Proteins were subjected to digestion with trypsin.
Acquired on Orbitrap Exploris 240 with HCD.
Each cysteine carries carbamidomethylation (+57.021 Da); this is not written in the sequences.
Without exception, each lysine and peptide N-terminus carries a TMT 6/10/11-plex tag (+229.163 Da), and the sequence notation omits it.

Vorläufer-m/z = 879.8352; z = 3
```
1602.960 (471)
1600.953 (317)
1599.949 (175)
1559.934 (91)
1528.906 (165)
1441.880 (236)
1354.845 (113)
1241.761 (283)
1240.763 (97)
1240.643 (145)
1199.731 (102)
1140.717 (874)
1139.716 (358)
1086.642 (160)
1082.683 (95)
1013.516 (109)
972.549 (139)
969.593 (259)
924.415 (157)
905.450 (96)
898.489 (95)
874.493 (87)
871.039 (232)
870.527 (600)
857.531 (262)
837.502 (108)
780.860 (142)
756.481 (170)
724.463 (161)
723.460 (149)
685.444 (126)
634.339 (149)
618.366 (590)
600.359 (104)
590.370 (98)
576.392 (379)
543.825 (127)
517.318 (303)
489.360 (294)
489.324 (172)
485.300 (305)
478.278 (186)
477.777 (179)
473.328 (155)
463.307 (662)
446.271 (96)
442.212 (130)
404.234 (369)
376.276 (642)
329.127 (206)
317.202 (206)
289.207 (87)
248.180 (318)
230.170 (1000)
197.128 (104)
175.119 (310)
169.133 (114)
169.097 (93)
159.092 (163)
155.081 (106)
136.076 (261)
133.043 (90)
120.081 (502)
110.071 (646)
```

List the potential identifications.
ILATGANVILTTGGIDDMYLK, probability 0.99

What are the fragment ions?
cleaved tag 230.170 | y1+ 376.276 | b7+ 870.527 | y2+ 489.360 | imm. Y 136.076 | b8+ 969.593 | b6+ 756.481 | y9+ 1240.643 | b5+ 685.444 | y6+ 1013.516 | b9+ 1082.683 | y5+ 898.489

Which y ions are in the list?
y1, y2, y5, y6 and y9.

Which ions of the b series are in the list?
b5, b6, b7, b8 and b9.

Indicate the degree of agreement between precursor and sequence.
Calculated m/z: 879.8361; error: -1.0 ppm.